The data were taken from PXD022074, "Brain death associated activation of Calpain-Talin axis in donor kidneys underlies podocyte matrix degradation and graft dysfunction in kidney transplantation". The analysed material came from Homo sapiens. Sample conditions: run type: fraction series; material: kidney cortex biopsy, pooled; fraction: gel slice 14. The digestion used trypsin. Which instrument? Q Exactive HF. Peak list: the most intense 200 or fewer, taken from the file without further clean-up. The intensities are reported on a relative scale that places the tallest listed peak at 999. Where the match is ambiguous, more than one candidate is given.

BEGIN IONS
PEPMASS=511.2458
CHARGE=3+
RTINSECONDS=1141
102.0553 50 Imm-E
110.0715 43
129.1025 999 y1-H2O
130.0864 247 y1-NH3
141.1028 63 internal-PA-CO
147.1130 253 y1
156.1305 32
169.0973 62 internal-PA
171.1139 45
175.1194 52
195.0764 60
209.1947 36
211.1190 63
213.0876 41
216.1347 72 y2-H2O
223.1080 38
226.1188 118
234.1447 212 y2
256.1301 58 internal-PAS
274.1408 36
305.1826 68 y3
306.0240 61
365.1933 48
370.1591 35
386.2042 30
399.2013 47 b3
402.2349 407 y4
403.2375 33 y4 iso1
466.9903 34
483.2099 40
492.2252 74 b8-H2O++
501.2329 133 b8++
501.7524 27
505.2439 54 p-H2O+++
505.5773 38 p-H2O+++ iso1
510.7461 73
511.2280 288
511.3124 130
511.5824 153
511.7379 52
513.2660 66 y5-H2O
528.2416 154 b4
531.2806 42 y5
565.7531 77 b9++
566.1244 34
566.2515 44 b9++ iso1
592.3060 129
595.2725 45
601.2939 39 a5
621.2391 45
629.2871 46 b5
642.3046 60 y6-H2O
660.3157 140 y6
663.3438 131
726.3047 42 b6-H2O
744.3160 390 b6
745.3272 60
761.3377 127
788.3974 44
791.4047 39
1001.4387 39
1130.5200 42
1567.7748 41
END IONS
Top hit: [+42.0106]-AREETDKEEPASK (confidence 0.85)
Modifications: acetylation on the N-terminus | Formula: C62H102N18O27 | Theoretical neutral mass: 1530.7162 Da | Precursor error: -0.4 ppm | Explained intensity: 63% | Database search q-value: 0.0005 | Organism: Homo sapiens | Order taken from the database: A1-E3